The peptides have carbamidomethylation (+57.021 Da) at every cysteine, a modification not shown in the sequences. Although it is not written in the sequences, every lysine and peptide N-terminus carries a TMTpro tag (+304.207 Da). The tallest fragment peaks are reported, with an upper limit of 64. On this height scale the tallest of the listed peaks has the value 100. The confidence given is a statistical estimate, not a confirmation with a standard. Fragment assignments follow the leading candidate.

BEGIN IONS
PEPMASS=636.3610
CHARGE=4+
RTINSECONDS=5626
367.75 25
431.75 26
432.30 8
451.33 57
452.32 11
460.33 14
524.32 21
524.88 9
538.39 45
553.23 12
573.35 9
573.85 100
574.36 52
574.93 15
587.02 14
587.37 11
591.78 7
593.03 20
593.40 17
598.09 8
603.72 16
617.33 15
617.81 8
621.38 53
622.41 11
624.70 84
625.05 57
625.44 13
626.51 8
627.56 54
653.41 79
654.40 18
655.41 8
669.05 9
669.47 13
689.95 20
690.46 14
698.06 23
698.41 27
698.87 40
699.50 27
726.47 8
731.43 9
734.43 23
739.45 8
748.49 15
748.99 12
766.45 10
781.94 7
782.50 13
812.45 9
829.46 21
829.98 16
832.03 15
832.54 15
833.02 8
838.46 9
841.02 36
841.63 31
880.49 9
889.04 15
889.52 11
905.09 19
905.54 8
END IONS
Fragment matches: {"y3": 653.41, "y1": 451.33, "b3": 621.38, "y2": 538.39, "y10(2+)": 698.87, "y13(2+)": 841.02, "b4": 734.43, "y14(2+)": 905.09, "y3 13C": 654.40, "a3": 593.40, "y11(2+) or y4-H2O": 748.49, "b14(2+)": 889.04, "b9(2+)": 617.33, "b3 13C": 622.41, "y1 13C": 452.32, "y4": 766.45, "b11(2+)": 731.43, "y12(2+)": 812.45, "b13(2+)": 838.46, "b12(2+)": 781.94}
Leading candidate: TSQIQGQVSEVTLTLDSK
Estimated confidence: 0.99
Modifications: only the fixed ones
Chemical formula: C97[13C]14H190N24[15N]4O38
Theoretical neutral mass: 2541.4147 Da
Error: +0.1 ppm
Bonds covered: 13 of 17
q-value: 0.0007

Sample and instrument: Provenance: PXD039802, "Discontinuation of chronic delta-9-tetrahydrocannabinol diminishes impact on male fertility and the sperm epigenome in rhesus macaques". Sample: Macaca mulatta. Digestion of the proteins employed trypsin. The spectra were recorded on Orbitrap Fusion. Fragment masses are of low resolution, good to about 0.5 m/z.